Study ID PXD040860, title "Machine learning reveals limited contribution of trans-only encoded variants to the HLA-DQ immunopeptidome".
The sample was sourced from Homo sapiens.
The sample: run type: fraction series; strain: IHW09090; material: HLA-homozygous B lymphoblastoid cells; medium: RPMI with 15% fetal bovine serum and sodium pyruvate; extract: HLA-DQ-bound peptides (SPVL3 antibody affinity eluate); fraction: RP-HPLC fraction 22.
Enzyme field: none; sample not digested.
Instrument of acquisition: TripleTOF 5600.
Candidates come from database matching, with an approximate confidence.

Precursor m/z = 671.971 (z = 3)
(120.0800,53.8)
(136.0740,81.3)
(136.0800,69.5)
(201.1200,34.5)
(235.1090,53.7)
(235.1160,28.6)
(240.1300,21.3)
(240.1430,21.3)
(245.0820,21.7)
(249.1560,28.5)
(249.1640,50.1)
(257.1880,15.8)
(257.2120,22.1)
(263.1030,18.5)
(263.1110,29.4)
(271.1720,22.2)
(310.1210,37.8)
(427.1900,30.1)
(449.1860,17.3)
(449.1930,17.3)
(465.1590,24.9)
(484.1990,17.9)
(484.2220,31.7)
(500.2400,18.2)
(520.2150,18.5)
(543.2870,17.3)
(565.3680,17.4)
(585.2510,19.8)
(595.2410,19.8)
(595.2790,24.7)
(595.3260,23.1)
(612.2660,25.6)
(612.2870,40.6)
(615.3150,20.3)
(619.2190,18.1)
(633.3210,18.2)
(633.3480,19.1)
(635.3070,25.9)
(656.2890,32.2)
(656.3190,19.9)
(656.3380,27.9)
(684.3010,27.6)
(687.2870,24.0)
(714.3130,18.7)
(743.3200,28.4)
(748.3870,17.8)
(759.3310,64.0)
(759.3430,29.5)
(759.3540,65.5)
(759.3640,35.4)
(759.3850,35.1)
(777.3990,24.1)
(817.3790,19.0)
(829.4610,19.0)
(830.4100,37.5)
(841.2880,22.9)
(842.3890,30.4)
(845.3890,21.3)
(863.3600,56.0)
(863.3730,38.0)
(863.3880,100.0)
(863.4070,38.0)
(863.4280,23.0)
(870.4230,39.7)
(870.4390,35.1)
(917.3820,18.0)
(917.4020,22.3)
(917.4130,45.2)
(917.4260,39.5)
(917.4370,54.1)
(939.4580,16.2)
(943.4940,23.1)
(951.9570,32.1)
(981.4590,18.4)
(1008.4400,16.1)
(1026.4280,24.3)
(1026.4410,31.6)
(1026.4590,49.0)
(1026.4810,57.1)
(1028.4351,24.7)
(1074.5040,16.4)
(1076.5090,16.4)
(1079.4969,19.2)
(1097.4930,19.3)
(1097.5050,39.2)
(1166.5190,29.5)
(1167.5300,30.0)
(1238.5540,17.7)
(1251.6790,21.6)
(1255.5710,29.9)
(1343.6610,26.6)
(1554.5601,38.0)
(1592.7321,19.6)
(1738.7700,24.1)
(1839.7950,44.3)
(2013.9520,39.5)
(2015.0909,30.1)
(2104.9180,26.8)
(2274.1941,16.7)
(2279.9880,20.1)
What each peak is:
immonium Y 136.0740
immonium F 120.0800
a2 235.1090
y9 917.4130
b16 1839.7950
b7 863.3730
y5 484.2220
b8 1026.4410
y4 427.1900
b10-H2O M+1 1167.5300
b11 1255.5710
y7 759.3430
b10-H2O 1166.5190
y6 612.2660
DDYA internal 465.1590
b5-H2O 615.3150
y6-NH3 595.2410
b9 1097.4930
b2 263.1030
b5 633.3210
b8-H2O 1008.4400
Interpretation: DFEKLDDYASAFQGHDVG (0.99)
Matched intensity: 23%
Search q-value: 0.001
Source protein: Protein HTATIP2 (HTATIP2, Q9BUP3)
Position in protein: 71-88
Taxon: Homo sapiens
Measured neutral mass: 2012.891 Da
Residues the ladder does not order: D1-F2, E3-L5, S10-A11, H15-D16, V17-G18